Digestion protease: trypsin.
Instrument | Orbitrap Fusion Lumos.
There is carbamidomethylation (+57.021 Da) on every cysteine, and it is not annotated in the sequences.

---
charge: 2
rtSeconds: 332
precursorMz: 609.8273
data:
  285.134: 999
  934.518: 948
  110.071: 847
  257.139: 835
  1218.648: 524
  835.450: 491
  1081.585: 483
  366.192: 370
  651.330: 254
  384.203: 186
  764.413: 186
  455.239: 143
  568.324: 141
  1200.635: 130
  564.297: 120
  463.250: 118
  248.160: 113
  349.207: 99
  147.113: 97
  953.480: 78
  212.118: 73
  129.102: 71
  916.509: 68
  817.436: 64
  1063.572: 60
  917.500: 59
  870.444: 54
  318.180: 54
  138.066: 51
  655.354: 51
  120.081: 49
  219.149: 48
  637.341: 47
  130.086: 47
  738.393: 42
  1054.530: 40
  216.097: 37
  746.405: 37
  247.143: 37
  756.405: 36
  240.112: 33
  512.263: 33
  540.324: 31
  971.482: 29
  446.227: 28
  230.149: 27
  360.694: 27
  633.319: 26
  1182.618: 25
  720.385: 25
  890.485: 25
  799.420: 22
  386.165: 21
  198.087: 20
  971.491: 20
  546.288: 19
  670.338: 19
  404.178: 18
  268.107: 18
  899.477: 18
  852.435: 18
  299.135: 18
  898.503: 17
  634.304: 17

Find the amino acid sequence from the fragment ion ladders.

The precursor ion at m/z 609.8273 carries charge 2+, so its neutral mass is 1217.640 Da.

From the C-terminus, the y series, with water plus one proton (19.018) as its origin:
y1 147.113: +128.095 = K
y2 248.160: +101.047 = T
y3 349.207: +101.047 = T
y4 463.250: +114.043 = N
y5 564.297: +101.047 = T
y6 651.330: +87.033 = S
y7 764.413: +113.083 = L/I
y8 835.450: +71.037 = A
y9 934.518: +99.068 = V
y10 1081.585: +147.067 = F
Last y ion to whole peptide (MH+): 137.06 = H

The b series goes from the N-terminus, and its starting value is a proton (1.007):
b2 285.134: +284.127 = a mass that would fit F + H
b3 384.203: +99.069 = V
b4 455.239: +71.036 = A
b5 568.324: +113.085 = L/I
b6 655.354: +87.030 = S
b7 756.405: +101.051 = T
b8 870.444: +114.039 = N
b9 971.491: +101.047 = T
MH+ less water exceeds the last b ion by 229.15, corresponding to a mass that would fit K + T

The spectrum is assigned to HFVALSTNTTK, calculated mass 1217.640 Da. Telling L from I takes more than these masses.

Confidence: 99%
Fragment matches: b2 at 285.134, y9 at 934.518, Imm-H at 110.071, a2 at 257.139, precursor at 1218.648, y8 at 835.450, y10 at 1081.585, b3-H2O at 366.192, y6 at 651.330, b3 at 384.203, y7 at 764.413, b4 at 455.239, b5 at 568.324, y5 at 564.297, y4 at 463.250, y2 at 248.160, y3 at 349.207, y1 at 147.113, b9-H2O at 953.480, y1-H2O at 129.102, y9-H2O at 916.509, y8-H2O at 817.436, y10-H2O at 1063.572, y9-NH3 at 917.500, b8 at 870.444, internal FVA at 318.180, b6 at 655.354, Imm-F at 120.081, internal FV-CO at 219.149, b6-H2O at 637.341, y1-NH3 at 130.086, b7-H2O at 738.393, b10-H2O at 1054.530, internal TN at 216.097, y7-H2O at 746.405, internal FV at 247.143, b7 at 756.405, a5 at 540.324, y4-NH3 at 446.227, y2-H2O at 230.149, y6-H2O at 633.319, internal TN-H2O at 198.087, b9 at 971.491, y5-H2O at 546.288, internal STNT at 404.178, b8-H2O at 852.435, y6-NH3 at 634.304